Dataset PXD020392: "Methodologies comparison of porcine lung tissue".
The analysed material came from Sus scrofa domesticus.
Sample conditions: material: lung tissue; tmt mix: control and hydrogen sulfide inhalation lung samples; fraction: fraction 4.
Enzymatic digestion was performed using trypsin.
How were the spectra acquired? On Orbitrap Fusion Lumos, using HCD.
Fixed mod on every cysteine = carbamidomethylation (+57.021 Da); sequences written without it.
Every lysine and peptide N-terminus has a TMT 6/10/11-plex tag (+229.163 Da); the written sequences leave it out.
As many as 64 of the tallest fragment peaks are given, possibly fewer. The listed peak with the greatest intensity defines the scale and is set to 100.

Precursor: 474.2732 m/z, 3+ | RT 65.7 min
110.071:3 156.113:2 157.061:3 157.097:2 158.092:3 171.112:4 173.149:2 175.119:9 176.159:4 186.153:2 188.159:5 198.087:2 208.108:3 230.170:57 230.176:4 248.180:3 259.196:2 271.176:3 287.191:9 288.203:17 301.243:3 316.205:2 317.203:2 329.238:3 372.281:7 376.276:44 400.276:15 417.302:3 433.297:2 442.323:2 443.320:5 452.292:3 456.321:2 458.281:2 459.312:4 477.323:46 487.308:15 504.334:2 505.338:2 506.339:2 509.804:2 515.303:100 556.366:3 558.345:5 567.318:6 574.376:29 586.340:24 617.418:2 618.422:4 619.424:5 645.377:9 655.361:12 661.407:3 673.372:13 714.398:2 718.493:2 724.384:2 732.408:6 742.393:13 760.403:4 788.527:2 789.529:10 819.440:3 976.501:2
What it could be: {"GLDASSSPTK": "very high"}
Calculated mass: 1419.7975 Da | Explained intensity: 74% | Measured neutral mass: 1419.798 Da
Fragment ions:
ion	m/z
b3	515.303
tag ion	230.170
y2	477.323
y1	376.276
y3	574.376
b4	586.340
b2	400.276
a3	487.308
b6-H2O	742.393
b5	673.372
b5-H2O	655.361
b1	287.191
a5	645.377
a2	372.281
a6	732.408
a4	558.345
y2-H2O	459.312
b6	760.403
y4	661.407
y3-H2O	556.366
a1	259.196